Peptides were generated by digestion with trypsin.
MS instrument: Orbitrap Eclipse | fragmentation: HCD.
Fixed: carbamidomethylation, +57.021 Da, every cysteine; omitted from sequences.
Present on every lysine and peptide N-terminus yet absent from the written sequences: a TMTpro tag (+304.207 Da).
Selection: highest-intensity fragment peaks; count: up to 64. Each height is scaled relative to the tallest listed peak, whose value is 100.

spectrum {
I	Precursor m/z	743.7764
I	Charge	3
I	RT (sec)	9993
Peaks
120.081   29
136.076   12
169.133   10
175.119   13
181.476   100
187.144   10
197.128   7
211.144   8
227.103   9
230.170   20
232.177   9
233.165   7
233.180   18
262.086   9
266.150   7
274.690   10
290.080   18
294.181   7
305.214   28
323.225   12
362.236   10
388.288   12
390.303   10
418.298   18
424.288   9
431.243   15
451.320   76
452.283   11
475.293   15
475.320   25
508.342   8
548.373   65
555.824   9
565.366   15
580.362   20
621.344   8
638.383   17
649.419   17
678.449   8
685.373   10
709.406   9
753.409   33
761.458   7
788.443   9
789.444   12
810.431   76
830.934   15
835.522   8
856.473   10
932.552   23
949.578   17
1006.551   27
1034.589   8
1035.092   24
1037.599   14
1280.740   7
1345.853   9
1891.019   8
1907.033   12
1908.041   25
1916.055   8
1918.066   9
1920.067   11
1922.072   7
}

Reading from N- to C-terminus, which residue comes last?
Lysine, i.e. K.

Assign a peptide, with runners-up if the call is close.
{"LFIRDPLTLFEEK": 0.99}

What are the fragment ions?
451.320 (y1+); 580.362 (y2+); 709.406 (y3+); 856.473 (y4+); 1280.740 (y8+); 418.298 (b1+); 565.366 (b2+); 678.449 (b3+); 949.578 (b5+); 475.293 (b5++); 932.552 (b5-NH3+); 390.303 (a1+); 120.081 (Imm-F); 305.214 (tag ion)